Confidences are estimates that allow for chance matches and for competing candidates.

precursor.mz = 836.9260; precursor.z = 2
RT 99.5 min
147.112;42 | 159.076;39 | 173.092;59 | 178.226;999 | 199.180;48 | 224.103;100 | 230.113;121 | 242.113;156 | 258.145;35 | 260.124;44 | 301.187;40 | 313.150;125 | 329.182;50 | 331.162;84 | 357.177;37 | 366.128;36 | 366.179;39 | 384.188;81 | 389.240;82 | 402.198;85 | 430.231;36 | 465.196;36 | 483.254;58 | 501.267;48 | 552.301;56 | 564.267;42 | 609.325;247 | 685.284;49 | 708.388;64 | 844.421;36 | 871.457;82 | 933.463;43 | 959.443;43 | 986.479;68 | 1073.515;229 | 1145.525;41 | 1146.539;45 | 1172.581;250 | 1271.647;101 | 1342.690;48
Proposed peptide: ATSAAVVSDYVGYLEK
Match confidence: high, 99%
Lower-ranked matches: none in contention
Modifications: none
Elemental formula: C75H117N17O26
Monoisotopic mass: 1671.8356 Da
Precursor mass error: +1.1 ppm
Bond coverage: 13 of 15
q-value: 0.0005
Measured neutral mass: 1671.837 Da
Residues the ladder does not order: A1-T2, L14-E15
Explained peaks:
147.112,y1
159.076,int. SA
173.092,b2
230.113,int. SAA
242.113,b3-H2O
258.145,y2-H2O
260.124,b3
313.150,b4-H2O
329.182,int. SAAV
331.162,b4
366.128,int. SDY
384.188,b5-H2O
389.240,y3
402.198,b5
465.196,int. VSDY
483.254,b6-H2O
501.267,b6
552.301,y4
609.325,y5
708.388,y6
871.457,y7
986.479,y8
1073.515,y9
1172.581,y10
1271.647,y11
1342.690,y12

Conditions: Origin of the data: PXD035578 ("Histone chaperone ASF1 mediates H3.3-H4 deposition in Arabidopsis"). Taxon: Arabidopsis thaliana. Sample details: strain: Col-0; method: IP-MS, 140 min gradient, Orbitrap. Protein digestion was performed with trypsin. Fragmentation mode: HCD.